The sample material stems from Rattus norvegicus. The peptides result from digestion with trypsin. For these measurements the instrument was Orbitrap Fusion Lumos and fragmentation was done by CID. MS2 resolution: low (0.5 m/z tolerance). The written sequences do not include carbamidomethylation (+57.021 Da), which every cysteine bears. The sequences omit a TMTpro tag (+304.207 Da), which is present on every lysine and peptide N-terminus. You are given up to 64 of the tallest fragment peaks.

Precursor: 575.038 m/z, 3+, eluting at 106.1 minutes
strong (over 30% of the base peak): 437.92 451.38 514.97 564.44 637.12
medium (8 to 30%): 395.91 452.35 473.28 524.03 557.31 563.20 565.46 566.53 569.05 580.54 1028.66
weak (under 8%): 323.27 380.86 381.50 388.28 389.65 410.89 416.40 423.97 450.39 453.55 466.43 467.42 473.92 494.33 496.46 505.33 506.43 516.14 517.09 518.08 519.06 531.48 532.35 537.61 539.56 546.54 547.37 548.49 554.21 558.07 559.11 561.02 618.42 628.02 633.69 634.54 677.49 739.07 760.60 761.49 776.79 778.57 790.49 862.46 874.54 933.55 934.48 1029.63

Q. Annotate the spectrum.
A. 451.38 y1 +K, 564.44 y2 +L, 677.49 y3 +L, 778.57 y4 +T, 761.49 b4, 874.54 b5 +I, 437.92 b5 2+, 524.03 b7 2+ +AT, 580.54 b8 2+ +L, 637.12 b9 2+ +L, 760.60 y4-H2O, 1028.66 b7-H2O, 514.97 b7-H2O 2+, 569.05 prec-H2O 3+, 452.35 y1 13C, 565.46 y2 13C, 1029.63 b7-H2O 13C

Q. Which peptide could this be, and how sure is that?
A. TLQNIATLLK (99%)

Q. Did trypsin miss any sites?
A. No, none.

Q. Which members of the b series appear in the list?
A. b4, b5, b7, b8 and b9.

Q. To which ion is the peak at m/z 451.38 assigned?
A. The m/z 451.38 peak is y1, meaning the last residue (K), charge 1+.

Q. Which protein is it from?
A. Conserved oligomeric Golgi complex subunit 7 (Cog7, Q3T1G7), residues 732 to 741.